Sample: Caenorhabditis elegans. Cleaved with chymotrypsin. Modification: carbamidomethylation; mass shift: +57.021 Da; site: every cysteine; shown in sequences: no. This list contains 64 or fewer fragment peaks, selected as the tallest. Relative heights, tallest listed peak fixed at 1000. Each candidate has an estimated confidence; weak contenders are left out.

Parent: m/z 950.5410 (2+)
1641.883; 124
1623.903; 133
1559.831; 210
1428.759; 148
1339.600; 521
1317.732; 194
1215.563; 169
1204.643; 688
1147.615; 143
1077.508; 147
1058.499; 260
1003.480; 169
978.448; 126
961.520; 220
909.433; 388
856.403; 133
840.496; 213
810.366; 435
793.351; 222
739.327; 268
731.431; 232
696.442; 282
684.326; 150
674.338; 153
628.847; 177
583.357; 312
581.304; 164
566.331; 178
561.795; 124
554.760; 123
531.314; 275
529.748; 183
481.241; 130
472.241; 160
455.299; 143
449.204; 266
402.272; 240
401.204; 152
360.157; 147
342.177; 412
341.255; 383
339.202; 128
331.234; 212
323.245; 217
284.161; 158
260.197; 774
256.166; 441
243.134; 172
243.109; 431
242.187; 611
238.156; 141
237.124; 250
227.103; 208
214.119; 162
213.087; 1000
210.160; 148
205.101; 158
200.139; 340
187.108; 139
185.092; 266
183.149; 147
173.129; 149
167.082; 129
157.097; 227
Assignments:
  260.197 y2 +KL
  331.234 y3 +A
  402.272 y4 +A
  531.314 y5 +E
  731.431 y7 +SI
  961.520 y9 +TE
  1147.615 y11 +SV
  1204.643 y12 +G
  1317.732 y13 +I
  1559.831 y15 +NQ
  242.187 b2 +LK
  341.255 b3 +V
  455.299 b4 +N
  583.357 b5 +Q
  696.442 b6 +I
  840.496 b8 +GS
  628.847 b12(2+)
  1428.759 y14-NH3
  1641.883 y16-NH3
  323.245 b3-H2O
  566.331 b5-NH3
  342.177 internal VNQ
  401.204 internal SIEA
Shortlist:
#1 LKVNQIGSVTESIEAAKL - 0.99
Modifications: none
Calculated mass: 1899.0677 Da
Backbone bonds with an ion: 14 of 17
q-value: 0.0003
From protein: Enolase (enol-1, Q27527)
Location: 343-360
Precursor neutral mass: 1899.067 Da